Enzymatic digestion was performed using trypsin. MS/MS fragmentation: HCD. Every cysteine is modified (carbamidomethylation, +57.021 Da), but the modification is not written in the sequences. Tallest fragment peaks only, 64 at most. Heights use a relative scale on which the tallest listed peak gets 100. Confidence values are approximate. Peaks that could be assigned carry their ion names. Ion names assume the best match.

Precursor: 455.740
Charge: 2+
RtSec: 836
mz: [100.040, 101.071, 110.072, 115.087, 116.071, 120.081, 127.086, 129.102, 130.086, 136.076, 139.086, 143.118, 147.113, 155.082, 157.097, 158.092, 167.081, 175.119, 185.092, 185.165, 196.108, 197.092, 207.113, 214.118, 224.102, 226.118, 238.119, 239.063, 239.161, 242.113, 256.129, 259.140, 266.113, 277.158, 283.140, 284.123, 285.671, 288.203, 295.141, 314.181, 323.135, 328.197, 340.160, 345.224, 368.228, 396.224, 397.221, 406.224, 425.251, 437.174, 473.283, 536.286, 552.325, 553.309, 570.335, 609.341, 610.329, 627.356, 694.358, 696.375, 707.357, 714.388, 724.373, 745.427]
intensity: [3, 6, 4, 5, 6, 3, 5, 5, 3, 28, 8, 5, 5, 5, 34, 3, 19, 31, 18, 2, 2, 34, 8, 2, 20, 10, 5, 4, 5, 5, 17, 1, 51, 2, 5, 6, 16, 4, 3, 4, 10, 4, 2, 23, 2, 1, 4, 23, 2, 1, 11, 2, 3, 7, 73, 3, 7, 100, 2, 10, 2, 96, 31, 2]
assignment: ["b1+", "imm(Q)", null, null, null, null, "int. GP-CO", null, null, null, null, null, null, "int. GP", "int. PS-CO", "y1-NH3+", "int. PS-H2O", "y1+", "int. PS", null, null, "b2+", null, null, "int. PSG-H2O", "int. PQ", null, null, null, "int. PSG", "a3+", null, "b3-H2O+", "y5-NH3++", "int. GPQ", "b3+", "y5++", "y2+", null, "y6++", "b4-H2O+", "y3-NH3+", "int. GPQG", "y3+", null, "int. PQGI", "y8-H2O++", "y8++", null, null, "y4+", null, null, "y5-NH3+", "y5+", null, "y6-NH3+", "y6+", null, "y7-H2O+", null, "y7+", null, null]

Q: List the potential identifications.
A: (+42.01)-GPSGPQGIR
Confidence: 0.99

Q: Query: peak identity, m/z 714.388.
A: The ion observed at m/z 714.388 is y7+. It represents the last 7 residues (SGPQGIR), charge 1+.

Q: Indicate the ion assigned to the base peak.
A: The peak at m/z 627.356 belongs to y6+, i.e. the last 6 residues (GPQGIR), charge 1+.

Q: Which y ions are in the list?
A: y1, y2, y3, y4, y5, y6, y7 and y8.

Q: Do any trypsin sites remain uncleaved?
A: No.